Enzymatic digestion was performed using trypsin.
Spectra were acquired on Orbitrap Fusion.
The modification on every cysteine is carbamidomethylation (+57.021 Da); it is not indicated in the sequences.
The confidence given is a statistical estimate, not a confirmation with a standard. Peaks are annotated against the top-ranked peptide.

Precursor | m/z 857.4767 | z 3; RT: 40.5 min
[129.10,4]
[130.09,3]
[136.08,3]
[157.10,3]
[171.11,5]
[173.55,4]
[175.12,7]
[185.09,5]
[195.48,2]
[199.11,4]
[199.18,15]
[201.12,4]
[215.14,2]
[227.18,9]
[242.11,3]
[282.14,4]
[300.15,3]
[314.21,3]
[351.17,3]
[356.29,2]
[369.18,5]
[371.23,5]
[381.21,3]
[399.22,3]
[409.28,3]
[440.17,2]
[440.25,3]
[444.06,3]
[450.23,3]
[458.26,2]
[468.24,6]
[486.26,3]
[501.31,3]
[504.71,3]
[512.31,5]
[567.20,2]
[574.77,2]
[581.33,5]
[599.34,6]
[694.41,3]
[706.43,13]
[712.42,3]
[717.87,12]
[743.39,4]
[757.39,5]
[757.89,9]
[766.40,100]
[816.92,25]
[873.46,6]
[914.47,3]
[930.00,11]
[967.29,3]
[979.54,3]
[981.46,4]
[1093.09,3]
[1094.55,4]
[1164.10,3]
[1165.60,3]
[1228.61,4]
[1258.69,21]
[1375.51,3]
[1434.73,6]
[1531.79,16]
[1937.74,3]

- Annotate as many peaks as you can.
  1094.55 y9+
1165.60 y10+ +A
1434.73 y13+ +PAT
717.87 y13++
1531.79 y14+ +P
766.40 y14++
816.92 y15++ +T
873.46 y16++ +L
930.00 y17++ +L
979.54 y18++ +V
227.18 b2+ +II
314.21 b3+ +S
512.31 b5+ +PT
712.42 b7+ +TV
129.10 y1-H2O+
130.09 y1-NH3+
201.12 y2-NH3+
757.39 y14-H2O++
757.89 y14-NH3++
694.41 b7-H2O+
199.18 a2+
157.10 internal-SP-CO
171.11 internal-PT-CO
185.09 internal-SP
199.11 internal-PT
215.14 internal-LT
282.14 internal-PTT-H2O
300.15 internal-PTT
399.22 internal-ISPT
136.08 immonium Y

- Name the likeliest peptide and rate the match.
  * IISPTTVLLTPPATALSYRNENAK 0.99

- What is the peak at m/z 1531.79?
  Identity of m/z 1531.79: y14+ - the last 14 residues (PPATALSYRNENAK), charge 1+.